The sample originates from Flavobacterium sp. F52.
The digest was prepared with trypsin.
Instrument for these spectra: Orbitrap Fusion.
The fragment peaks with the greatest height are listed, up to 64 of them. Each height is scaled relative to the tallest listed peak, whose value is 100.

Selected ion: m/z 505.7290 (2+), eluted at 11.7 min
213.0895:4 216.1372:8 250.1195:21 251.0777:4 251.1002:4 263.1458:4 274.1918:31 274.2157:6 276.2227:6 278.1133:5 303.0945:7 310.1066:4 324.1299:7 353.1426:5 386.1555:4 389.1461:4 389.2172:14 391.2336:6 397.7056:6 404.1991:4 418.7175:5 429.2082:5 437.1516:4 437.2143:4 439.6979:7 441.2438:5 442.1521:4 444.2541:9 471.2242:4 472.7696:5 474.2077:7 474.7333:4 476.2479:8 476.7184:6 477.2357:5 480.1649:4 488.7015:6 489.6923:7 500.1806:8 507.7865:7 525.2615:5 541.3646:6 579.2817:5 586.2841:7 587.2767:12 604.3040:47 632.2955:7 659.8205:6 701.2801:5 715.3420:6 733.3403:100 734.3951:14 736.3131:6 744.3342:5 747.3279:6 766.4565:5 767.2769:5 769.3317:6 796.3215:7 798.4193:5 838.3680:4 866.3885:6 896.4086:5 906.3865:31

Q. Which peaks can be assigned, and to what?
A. 274.1918 -> y2 | 389.2172 -> y3 | 476.2479 -> y4 | 604.3040 -> y5 | 733.3403 -> y6 | 896.4086 -> y7 | 278.1133 -> b2 | 586.2841 -> y5-H2O | 587.2767 -> y5-NH3 | 715.3420 -> y6-H2O | 439.6979 -> y7-H2O++ | 389.1461 -> b3-H2O | 250.1195 -> a2

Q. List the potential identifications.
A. NYEQSDVR
Posterior probability: 99%

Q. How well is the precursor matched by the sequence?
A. The calculated m/z comes out at 505.7305, for an error of -3.0 ppm.

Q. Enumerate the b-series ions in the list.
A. b2.